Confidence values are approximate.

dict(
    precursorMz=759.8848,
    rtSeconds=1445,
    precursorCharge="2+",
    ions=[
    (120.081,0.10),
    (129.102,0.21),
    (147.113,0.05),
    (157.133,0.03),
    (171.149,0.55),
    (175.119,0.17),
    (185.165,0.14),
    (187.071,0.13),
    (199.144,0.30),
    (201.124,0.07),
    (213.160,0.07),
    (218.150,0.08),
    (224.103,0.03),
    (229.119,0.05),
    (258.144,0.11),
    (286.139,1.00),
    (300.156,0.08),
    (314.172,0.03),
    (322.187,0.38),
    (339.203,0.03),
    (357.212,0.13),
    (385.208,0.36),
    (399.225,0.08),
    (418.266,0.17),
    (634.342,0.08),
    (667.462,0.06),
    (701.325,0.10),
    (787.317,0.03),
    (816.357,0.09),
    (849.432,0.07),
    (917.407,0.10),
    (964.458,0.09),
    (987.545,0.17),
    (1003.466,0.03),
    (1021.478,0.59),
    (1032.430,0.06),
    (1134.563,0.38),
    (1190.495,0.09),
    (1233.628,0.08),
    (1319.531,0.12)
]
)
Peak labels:
mz,ion
147.113,y1
218.150,y2
418.266,y4
634.342,y6
849.432,y8
964.458,y9
1021.478,y10
1134.563,y11
1233.628,y12
187.071,b2
286.139,b3
385.208,b4
129.102,y1-H2O
201.124,y2-NH3
1003.466,y10-H2O
258.144,a3
357.212,a4
171.149,int VV-CO
185.165,int VI-CO
199.144,int VV
213.160,int VI
314.172,int DVV
Candidate sequences:
1) ADVVIGDNTTDSIAK [very high, 99%]
Elemental formula: C63H107N17O26 | Precursor mass error: -1.5 ppm | Intensity explained: 73% | Backbone bonds with an ion: 10 of 14 | Measured neutral mass: 1517.755 Da

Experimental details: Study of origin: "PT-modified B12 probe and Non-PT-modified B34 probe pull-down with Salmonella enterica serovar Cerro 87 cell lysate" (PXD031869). Sample organism: Salmonella enterica subsp. enterica serovar Cerro. Sample conditions: strain: Cerro 87; material: cell lysate pull-down; medium: LB; treatment: PT-modified DNA probe B12 pull-down. Digestion: trypsin. Tandem mass spectra were obtained on Q Exactive.